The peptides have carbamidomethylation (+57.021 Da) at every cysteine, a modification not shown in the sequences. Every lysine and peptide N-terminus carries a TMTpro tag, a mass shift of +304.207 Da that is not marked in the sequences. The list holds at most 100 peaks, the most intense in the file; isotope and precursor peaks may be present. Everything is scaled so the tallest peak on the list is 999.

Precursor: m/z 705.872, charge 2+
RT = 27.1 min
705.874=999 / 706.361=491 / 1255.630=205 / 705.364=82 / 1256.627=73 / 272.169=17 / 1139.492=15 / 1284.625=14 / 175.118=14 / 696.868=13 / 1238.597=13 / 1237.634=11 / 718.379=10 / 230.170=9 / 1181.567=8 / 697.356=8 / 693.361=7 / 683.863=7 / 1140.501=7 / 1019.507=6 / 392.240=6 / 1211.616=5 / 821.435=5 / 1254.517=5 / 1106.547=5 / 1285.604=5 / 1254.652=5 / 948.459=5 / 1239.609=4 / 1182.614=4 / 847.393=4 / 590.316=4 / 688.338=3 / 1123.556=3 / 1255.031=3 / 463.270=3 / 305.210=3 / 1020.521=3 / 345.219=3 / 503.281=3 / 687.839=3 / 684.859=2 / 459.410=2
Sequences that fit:
- SATEQSGTGIR: almost certain, 99%
Modifications: only the fixed ones
Monoisotopic mass: 1409.7435 Da
Backbone bonds with an ion: 8 of 10
Observed mass: 1409.729 Da
Assigned peaks: 175.118 -> y1, 305.210 -> intact tag, 345.219 -> y3, 392.240 -> b1, 463.270 -> b2, 503.281 -> y5, 590.316 -> y6, 693.361 -> b4, 696.868 -> precursor-18^2+, 697.356 -> precursor-17^2+, 705.874 -> precursor^2+, 718.379 -> y7, 821.435 -> b5, 948.459 -> y9, 1019.507 -> y10, 1106.547 -> b9-17, 1123.556 -> b9

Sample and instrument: Species in the dataset: Homo sapiens and Bos taurus. Digestion enzyme: trypsin. Mass spectrometer Orbitrap Ascend, fragmentation HCD.